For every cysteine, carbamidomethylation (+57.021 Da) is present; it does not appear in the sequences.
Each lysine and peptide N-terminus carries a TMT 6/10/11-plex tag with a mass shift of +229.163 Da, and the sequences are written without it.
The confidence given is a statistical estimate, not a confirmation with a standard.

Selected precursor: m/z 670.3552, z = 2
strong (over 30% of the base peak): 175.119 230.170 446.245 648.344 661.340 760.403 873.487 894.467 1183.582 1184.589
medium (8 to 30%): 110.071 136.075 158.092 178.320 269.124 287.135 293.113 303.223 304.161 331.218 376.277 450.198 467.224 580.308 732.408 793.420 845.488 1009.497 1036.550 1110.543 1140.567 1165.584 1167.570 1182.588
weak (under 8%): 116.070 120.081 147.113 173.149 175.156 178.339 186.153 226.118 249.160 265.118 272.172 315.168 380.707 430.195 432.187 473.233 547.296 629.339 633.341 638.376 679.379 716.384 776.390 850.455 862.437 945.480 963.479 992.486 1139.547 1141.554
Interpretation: TDTNVLYER
Reliability: 99%
Chemical formula: C55[13C]4H95N14[15N]O20 | Calculated mass: 1338.6982 Da | Error: -1.8 ppm | Share of listed intensity explained: 65% | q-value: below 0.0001 | Protein: Adenylate kinase isoenzyme 6 (AK6, Q9Y3D8) | Organism: Homo sapiens | Precursor neutral mass: 1338.696 Da | Residues whose order the peaks leave open: none
Fragment matches: 136.075 is imm Y, 158.092 is y1-NH3, 175.119 is y1, 230.170 is cleaved tag, 265.118 is YE-CO internal, 287.135 is y2-NH3, 293.113 is YE internal, 303.223 is a1, 304.161 is y2, 315.168 is TNV internal, 331.218 is b1, 430.195 is DTNV internal, 446.245 is b2, 450.198 is y3-NH3, 467.224 is y3, 547.296 is b3, 580.308 is y4, 633.341 is a4, 661.340 is b4, 679.379 is y5, 732.408 is a5, 760.403 is b5, 776.390 is y6-NH3, 793.420 is y6, 845.488 is a6, 873.487 is b6, 894.467 is y7, 1009.497 is y8, 1036.550 is b7, 1165.584 is b8

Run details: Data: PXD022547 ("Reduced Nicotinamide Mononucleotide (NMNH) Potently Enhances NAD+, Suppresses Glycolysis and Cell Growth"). Taxon: Homo sapiens. Sample details: material: cultured cells. Proteolysis was carried out with trypsin. For these measurements the instrument was Orbitrap Fusion Lumos and fragmentation was done by HCD.